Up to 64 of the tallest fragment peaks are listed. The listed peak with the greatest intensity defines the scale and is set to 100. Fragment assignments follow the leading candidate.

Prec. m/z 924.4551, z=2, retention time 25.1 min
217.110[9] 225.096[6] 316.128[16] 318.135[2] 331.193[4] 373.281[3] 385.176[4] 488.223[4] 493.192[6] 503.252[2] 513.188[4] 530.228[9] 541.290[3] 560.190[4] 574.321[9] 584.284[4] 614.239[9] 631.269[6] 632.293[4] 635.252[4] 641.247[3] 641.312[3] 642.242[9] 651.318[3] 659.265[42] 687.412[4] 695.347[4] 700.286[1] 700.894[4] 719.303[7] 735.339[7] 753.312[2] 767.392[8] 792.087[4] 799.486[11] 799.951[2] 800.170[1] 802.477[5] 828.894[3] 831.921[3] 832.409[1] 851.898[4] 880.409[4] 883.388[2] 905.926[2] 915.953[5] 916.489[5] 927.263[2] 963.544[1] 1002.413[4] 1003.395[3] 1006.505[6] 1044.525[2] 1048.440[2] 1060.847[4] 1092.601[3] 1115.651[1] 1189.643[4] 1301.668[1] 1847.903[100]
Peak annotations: [(574.32, "y(5)"), (687.41, "y(6)"), (963.54, "y(8)"), (1092.60, "y(9)"), (1189.64, "y(10)"), (316.13, "b(2)"), (530.23, "b(4)"), (659.27, "b(5)"), (1048.44, "b(8)"), (1301.67, "y(11)-NH3"), (641.25, "b(5)-H2O"), (915.95, "prec-NH3++"), (1847.90, "prec"), (503.25, "internal PEYI")]
Likeliest peptide: WEVDEPEYILENALK
Match probability: 99%
Alternative assignments: none in contention
Molecular formula: C85H126N18O28
Theoretical neutral mass: 1846.8989 Da
Mass error: -1.8 ppm
Intensity explained: 51%
Bonds covered: 8 of 14
Taxon: Saccharomyces cerevisiae
Precursor neutral mass: 1846.896 Da
Stretches of unproven order: W1-E2, V3-D4, E11-K15

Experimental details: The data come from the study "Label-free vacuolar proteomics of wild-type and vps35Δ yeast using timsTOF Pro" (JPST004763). Sample origin: Saccharomyces cerevisiae. Vacuoles were isolated from wild-type and vps35 deletion Saccharomyces cerevisiae grown to stationary phase and analysed by label-free proteomics. The aim was to identify retromer cargoes that accumulate in vacuoles when the retromer subunit Vps35 is missing. The sample: strain: BY4741; material: isolated vacuoles; genotype: vps35 deletion; time: stationary phase. Protein digestion was performed with trypsin. Acquired on timsTOF Pro.